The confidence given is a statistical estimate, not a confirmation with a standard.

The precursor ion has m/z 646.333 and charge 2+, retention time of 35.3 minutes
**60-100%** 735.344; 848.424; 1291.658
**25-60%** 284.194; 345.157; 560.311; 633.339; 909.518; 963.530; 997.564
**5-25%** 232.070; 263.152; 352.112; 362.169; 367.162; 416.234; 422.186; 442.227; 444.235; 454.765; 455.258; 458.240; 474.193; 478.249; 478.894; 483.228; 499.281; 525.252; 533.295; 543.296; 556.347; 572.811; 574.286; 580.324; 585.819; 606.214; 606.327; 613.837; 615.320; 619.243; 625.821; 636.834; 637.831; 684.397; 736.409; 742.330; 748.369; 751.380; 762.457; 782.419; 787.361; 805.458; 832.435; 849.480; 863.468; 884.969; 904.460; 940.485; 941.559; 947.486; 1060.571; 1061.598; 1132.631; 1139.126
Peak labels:
y(4)	478.249
y(7) +GAE	735.344
y(8) +I	848.424
y(9) +V	947.486
y(10) +L	1060.571
b(2) +C[+57.0215]A	232.070
b(3) +L	345.157
b(4) +V	444.235
internal ALV	284.194
Assignment: C[+57.0215]ALVIGAEAMTR
Estimated confidence: probable
Not ruled out: none in contention
Formula: C53H94N16O17S2 | Calculated mass: 1290.6424 Da | Intensity explained: 28% | Cleavages seen: 5 of 11 | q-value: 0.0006 | Protein match: Beta-ketoacyl-[acyl-carrier-protein] synthase III (fabH, Q9A8I4) | Stretches of unproven order: C1-A2, G6-E8, A9-R12

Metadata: Species: Caulobacter vibrioides NA1000. Experimental condition: strain: NA1000; medium: PYE. The protease used was trypsin. These spectra were measured on timsTOF Pro.